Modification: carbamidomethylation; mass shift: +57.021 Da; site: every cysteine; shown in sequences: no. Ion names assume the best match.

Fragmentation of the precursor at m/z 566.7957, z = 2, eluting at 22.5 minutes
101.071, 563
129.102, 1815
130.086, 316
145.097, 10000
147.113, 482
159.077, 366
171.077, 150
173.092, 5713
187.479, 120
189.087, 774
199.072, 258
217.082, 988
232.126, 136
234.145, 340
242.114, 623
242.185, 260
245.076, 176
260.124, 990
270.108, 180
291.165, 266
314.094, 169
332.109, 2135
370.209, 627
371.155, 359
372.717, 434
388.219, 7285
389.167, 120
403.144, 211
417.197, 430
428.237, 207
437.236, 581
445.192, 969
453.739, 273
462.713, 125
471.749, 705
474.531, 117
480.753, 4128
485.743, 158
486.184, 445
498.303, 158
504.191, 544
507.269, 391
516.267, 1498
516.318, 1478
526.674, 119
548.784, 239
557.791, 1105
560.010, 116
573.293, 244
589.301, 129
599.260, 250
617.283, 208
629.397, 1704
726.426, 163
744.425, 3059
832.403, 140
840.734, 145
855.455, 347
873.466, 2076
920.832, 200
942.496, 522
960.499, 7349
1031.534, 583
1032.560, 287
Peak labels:
129.10	y1-H2O
130.09	y1-NH3
145.10	a2
147.11	y1
159.08	int. AS
173.09	b2
189.09	int. SE-CO
199.07	int. SE-H2O
217.08	int. SE
232.13	a3
234.15	y2
242.11	b3-H2O
242.19	int. LK
245.08	int. ED
260.12	b3
291.17	y3
332.11	int. SED
370.21	y4-H2O
371.16	b4-H2O
372.72	y7(2+)
388.22	y4
389.17	b4
403.14	int. ASED
437.24	y8(2+)
445.19	int. SEDL
471.75	y9-H2O(2+)
480.75	y9(2+)
486.18	b5-H2O
498.30	y5-H2O
504.19	b5
507.27	y10-H2O(2+)
516.27	y10(2+)
516.32	y5
557.79	precursor-H2O(2+)
617.28	b6
629.40	y6
744.43	y7
855.46	y8-H2O
873.47	y8
942.50	y9-H2O
960.50	y9
1031.53	y10
ID: TASEDLKPGSK
How sure: 0.99
Mods: none; Precursor mass error: -0.3 ppm; Intensity explained: 93%; Bonds covered: 10 of 10; Source protein: Sushi, von Willebrand factor type A, EGF and pentraxin domain-containing protein 1 (SVEP1, Q4LDE5); Order taken from the database: none

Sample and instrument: Biological source: Homo sapiens. The protease here was trypsin. Fragmentation was carried out by HCD.